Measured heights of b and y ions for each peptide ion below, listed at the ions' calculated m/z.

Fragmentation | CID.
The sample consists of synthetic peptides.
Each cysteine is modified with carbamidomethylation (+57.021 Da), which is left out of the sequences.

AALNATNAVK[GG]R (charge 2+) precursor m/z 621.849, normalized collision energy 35
```text
802.453 / 999 <y6>
417.257 / 659 <y2>
550.812 / 649 <y9^2>
587.362 / 549 <y4>
516.325 / 490 <y3>
542.293 / 470 <b6>
701.405 / 440 <y5>
494.270 / 390 <y8^2>
441.246 / 350 <b5>
873.490 / 330 <y7>
586.331 / 320 <y10^2>
987.533 / 260 <y8>
1068.580 / 230 <b10>
437.249 / 200 <y7^2>
727.373 / 170 <b8>
656.336 / 160 <b7>
826.442 / 120 <b9>
256.166 / 90 <b3>
370.208 / 90 <b4>
401.730 / 30 <y6^2>
351.206 / 20 <y5^2>
1100.617 / 20 <y9>
175.119 / 10 <y1>
```

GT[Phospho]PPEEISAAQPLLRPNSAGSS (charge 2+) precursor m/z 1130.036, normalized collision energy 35
```text
1011.019 / 999 <y20^2>
1098.590 / 400 <y11>
775.369 / 170 <y8>
1455.755 / 160 <y15>
1226.649 / 90 <y12>
1297.686 / 80 <y13>
619.268 / 70 <y7>
1640.804 / 70 <b15>
1368.723 / 60 <y14>
888.453 / 50 <y9>
1001.537 / 50 <y10>
1161.482 / 40 <b11>
1005.488 / 30 <b19^2>
1484.703 / 30 <b14>
1568.839 / 30 <y16>
926.454 / 20 <b17^2>
962.387 / 20 <b9>
1033.424 / 20 <b10>
1077.515 / 20 <b21^2>
1697.882 / 20 <y17>
1923.977 / 20 <y19>
849.444 / 10 <y17^2>
1101.526 / 10 <y21^2>
1371.619 / 10 <b13>
```

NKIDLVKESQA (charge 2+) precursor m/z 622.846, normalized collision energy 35
```text
889.463 / 999 <y8>
1002.547 / 815 <y9>
683.409 / 661 <b6>
562.283 / 538 <y5>
578.322 / 522 <b10^2>
356.229 / 353 <b3>
661.352 / 323 <y6>
774.436 / 323 <y7>
584.340 / 292 <b5>
471.256 / 230 <b4>
565.824 / 215 <y10^2>
243.145 / 184 <b2>
811.504 / 169 <b7>
1027.578 / 108 <b9>
940.546 / 92 <b8>
434.188 / 77 <y4>
292.674 / 46 <b5^2>
501.777 / 46 <y9^2>
514.293 / 46 <b9^2>
218.114 / 31 <y2>
305.146 / 31 <y3>
342.208 / 31 <b6^2>
445.235 / 31 <y8^2>
406.255 / 15 <b7^2>
```

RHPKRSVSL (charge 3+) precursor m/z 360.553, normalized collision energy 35
```text
393.745 / 999 <y7^2>
294.167 / 310 <b2>
345.219 / 110 <y6^2>
474.778 / 90 <b8^2>
431.262 / 60 <b7^2>
132.102 / 40 <y1>
219.134 / 40 <y2>
561.336 / 30 <y5>
147.587 / 20 <b2^2>
281.171 / 20 <y5^2>
338.212 / 20 <b5^2>
786.483 / 20 <y7>
260.161 / 10 <b4^2>
381.728 / 10 <b6^2>
```

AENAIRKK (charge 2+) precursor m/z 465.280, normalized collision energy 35
```text
365.240 / 999 <y6^2>
783.447 / 685 <b7>
729.473 / 457 <y6>
544.393 / 400 <y4>
615.430 / 285 <y5>
431.309 / 257 <y3>
386.167 / 228 <b4>
201.087 / 214 <b2>
429.761 / 185 <y7^2>
655.352 / 143 <b6>
147.113 / 128 <y1>
315.130 / 128 <b3>
275.208 / 57 <y2>
392.227 / 57 <b7^2>
308.219 / 29 <y5^2>
499.251 / 29 <b5>
```

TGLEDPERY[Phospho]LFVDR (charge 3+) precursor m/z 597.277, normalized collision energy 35
```text
750.842 / 999 <b12^2>
536.283 / 729 <y4>
637.800 / 729 <y9^2>
816.377 / 569 <y12^2>
695.314 / 480 <y10^2>
571.232 / 400 <b9^2>
759.835 / 380 <y11^2>
627.774 / 240 <b10^2>
389.214 / 210 <y3>
516.230 / 180 <b5>
844.888 / 180 <y13^2>
701.308 / 170 <b11^2>
401.203 / 90 <b4>
272.160 / 80 <b3>
589.274 / 70 <y8^2>
524.752 / 50 <y7^2>
649.367 / 50 <y5>
1141.456 / 50 <b9>
1254.540 / 40 <b10>
290.146 / 30 <y2>
449.717 / 30 <b8^2>
175.119 / 20 <y1>
268.645 / 20 <y4^2>
808.356 / 20 <b13^2>
892.396 / 20 <y6>
742.325 / 10 <b7>
```

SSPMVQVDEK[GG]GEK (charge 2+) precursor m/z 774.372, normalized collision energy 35
```text
687.340 / 999 <y11^2>
1046.511 / 230 <y8>
819.384 / 170 <y6>
918.453 / 140 <y7>
1145.580 / 80 <y9>
704.357 / 70 <y5>
502.233 / 50 <b5>
575.315 / 50 <y4>
729.360 / 50 <b7>
630.292 / 40 <b6>
730.856 / 40 <y12^2>
333.177 / 30 <y3>
403.165 / 30 <b4>
844.387 / 30 <b8>
1215.567 / 30 <b10>
1401.631 / 30 <b12>
573.293 / 20 <y9^2>
973.430 / 20 <b9>
1373.673 / 20 <y11>
```

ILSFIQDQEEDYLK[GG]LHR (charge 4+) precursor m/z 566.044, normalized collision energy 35
```text
679.001 / 999 <y15^3>
716.695 / 120 <y16^3>
780.484 / 100 <y5>
658.833 / 80 <y9^2>
649.990 / 70 <y14^3>
227.175 / 60 <b2>
594.312 / 50 <y8^2>
844.405 / 50 <y12^2>
600.967 / 40 <y13^3>
722.863 / 40 <y10^2>
900.947 / 40 <y13^2>
520.586 / 30 <y11^3>
461.276 / 20 <b4>
482.244 / 20 <y10^3>
529.791 / 20 <y7^2>
574.360 / 20 <b5>
472.277 / 10 <y6^2>
667.400 / 10 <y4>
```

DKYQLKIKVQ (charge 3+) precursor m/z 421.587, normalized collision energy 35
```text
510.316 / 999 <y8^2>
487.324 / 280 <y4>
558.842 / 98 <b9^2>
615.419 / 98 <y5>
147.076 / 73 <y1>
574.364 / 73 <y9^2>
244.129 / 61 <b2>
374.240 / 61 <y3>
728.503 / 61 <y6>
445.261 / 49 <b7^2>
648.335 / 49 <b5>
246.145 / 37 <y2>
308.213 / 37 <y5^2>
364.755 / 37 <y6^2>
407.193 / 37 <b3>
535.251 / 37 <b4>
388.719 / 24 <b6^2>
428.784 / 12 <y7^2>
776.430 / 12 <b6>
```

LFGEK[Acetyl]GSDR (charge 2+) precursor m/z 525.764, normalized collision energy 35
```text
790.369 / 999 <y7>
434.199 / 330 <y4>
469.222 / 280 <y8^2>
604.305 / 230 <y5>
261.160 / 190 <b2>
395.688 / 170 <y7^2>
447.224 / 110 <b4>
617.329 / 110 <b5>
377.178 / 60 <y3>
733.348 / 60 <y6>
876.410 / 50 <b8>
175.119 / 40 <y1>
318.181 / 30 <b3>
937.437 / 30 <y8>
290.146 / 20 <y2>
302.656 / 20 <y5^2>
674.351 / 20 <b6>
```

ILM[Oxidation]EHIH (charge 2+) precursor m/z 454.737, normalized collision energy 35
```text
682.298 / 999 <y5>
398.195 / 619 <y6^2>
341.652 / 310 <y5^2>
227.175 / 250 <b2>
535.262 / 200 <y4>
753.396 / 190 <b6>
374.211 / 160 <b3>
795.382 / 140 <y6>
156.077 / 110 <y1>
406.220 / 90 <y3>
269.161 / 80 <y2>
640.312 / 80 <b5>
503.253 / 30 <b4>
```

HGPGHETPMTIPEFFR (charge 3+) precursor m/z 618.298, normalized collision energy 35
```text
695.351 / 999 <y5>
569.292 / 310 <y9^2>
348.179 / 290 <y5^2>
716.311 / 290 <b7>
579.772 / 230 <b11^2>
523.230 / 190 <b10^2>
358.659 / 150 <b7^2>
909.483 / 140 <y7>
472.706 / 120 <b9^2>
808.435 / 90 <y6>
1137.576 / 90 <y9>
858.414 / 70 <y15^2>
1158.536 / 70 <b11>
469.256 / 60 <y3>
486.221 / 50 <b5>
598.298 / 50 <y4>
349.162 / 40 <b4>
829.903 / 40 <y14^2>
195.088 / 20 <b2>
243.614 / 20 <b5^2>
308.135 / 20 <b6^2>
404.721 / 20 <y6^2>
407.186 / 20 <b8^2>
684.337 / 20 <y11^2>
692.819 / 20 <b13^2>
752.866 / 20 <y12^2>
766.354 / 20 <b14^2>
813.364 / 20 <b8>
839.888 / 20 <b15^2>
944.404 / 20 <b9>
1040.523 / 20 <y8>
1045.452 / 20 <b10>
```

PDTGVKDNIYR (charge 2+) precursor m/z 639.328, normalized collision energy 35
```text
533.288 / 999 <y9^2>
808.431 / 180 <y6>
680.336 / 140 <y5>
565.309 / 130 <y4>
590.801 / 90 <y10^2>
964.521 / 50 <y8>
470.225 / 40 <b5>
713.346 / 40 <b7>
1103.537 / 40 <b10>
404.719 / 30 <y6^2>
907.500 / 30 <y7>
1065.569 / 30 <y9>
213.087 / 20 <b2>
314.135 / 20 <b3>
338.182 / 20 <y2>
371.156 / 20 <b4>
482.764 / 20 <y8^2>
598.320 / 20 <b6>
940.473 / 20 <b9>
454.253 / 10 <y7^2>
```